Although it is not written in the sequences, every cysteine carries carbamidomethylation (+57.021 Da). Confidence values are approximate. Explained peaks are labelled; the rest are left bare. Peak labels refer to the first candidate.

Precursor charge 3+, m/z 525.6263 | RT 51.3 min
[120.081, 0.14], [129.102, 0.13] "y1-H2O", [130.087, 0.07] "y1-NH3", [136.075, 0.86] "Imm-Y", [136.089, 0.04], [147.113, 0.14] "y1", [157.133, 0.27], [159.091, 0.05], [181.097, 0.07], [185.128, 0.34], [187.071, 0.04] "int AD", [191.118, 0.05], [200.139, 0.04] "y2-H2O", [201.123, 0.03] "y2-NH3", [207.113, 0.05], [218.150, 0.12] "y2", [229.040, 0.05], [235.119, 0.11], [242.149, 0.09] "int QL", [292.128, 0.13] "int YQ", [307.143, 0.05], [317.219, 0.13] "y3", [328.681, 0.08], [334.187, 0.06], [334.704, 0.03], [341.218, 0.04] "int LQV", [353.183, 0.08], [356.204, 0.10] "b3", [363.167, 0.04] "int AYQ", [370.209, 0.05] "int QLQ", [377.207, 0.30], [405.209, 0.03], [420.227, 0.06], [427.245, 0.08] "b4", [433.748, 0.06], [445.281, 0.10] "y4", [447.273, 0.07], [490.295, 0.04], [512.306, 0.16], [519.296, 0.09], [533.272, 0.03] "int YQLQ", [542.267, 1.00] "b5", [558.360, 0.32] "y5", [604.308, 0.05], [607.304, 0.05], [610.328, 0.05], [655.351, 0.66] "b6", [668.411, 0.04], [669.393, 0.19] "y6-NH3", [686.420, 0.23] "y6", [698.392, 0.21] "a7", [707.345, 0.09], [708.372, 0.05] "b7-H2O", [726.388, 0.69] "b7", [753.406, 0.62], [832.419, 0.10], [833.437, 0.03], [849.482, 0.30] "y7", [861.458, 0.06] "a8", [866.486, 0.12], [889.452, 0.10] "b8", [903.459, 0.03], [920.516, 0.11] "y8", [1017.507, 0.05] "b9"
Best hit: RAQADLAYQLQVAK
Confidence in the match: 99%
PTMs: none; Bond coverage: 11 of 13; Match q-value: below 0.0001; Neutral mass: 1573.857 Da
Probably mixed in: ALLPHVLCK (2+), giving b2 185.13, y2 307.14, y3 420.23, y4 519.30, y6 753.41, y7 866.49

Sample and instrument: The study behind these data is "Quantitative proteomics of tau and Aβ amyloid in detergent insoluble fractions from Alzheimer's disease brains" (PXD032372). The sample derives from Homo sapiens. Conditions of this sample: material: frontal cortex; clinical group: Alzheimer's disease. Digestion of the proteins employed trypsin. Instrument and fragmentation method: Orbitrap Eclipse, HCD.